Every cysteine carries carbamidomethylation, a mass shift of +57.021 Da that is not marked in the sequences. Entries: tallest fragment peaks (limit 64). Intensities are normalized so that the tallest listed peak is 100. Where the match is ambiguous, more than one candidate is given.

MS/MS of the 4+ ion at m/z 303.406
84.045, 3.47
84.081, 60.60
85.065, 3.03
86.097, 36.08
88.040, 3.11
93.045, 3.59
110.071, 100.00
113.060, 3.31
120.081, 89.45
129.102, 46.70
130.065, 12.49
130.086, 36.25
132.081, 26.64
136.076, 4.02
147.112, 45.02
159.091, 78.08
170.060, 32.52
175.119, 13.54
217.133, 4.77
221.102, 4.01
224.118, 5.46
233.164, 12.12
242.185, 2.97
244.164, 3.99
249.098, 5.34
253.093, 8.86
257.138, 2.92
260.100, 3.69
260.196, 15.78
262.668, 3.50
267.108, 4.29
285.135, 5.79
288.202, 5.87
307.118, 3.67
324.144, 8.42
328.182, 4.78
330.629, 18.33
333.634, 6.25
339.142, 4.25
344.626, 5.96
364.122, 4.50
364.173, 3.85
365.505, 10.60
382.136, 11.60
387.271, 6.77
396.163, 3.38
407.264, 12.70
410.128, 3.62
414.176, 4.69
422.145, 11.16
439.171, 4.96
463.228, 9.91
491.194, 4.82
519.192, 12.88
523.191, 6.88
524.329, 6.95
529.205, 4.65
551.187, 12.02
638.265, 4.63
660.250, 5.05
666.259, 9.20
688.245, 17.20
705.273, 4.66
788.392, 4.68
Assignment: VWHDEHFIK (firm, 99%)
Chemical formula: C58H79N15O14; Explained intensity: 69%; Bonds covered: 5 of 8; Order taken from the database: V1-W2, D4-H6
Labelled peaks: {"y1": 147.112, "y2": 260.196, "y3": 407.264, "y6": 788.392, "y7++": 463.228, "y1-H2O": 129.102, "y1-NH3": 130.086, "y2-H2O": 242.185, "y5-H2O++": 328.182, "EH-H2O internal": 249.098, "HD internal": 253.093, "HF-CO internal": 257.138, "EH internal": 267.108, "HF internal": 285.135, "WH internal": 324.144, "HDE-H2O internal": 364.122, "HDE internal": 382.136, "EHF-H2O internal": 396.163, "EHF internal": 414.176, "WHD internal": 439.171, "HDEH internal": 519.192, "DEHF internal": 529.205, "immonium E-H2O": 84.045, "immonium K-NH3": 84.081, "immonium L/I": 86.097, "immonium D": 88.040, "immonium H": 110.071, "immonium F": 120.081, "immonium W": 159.091}

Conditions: The peptides come from proteins digested with trypsin.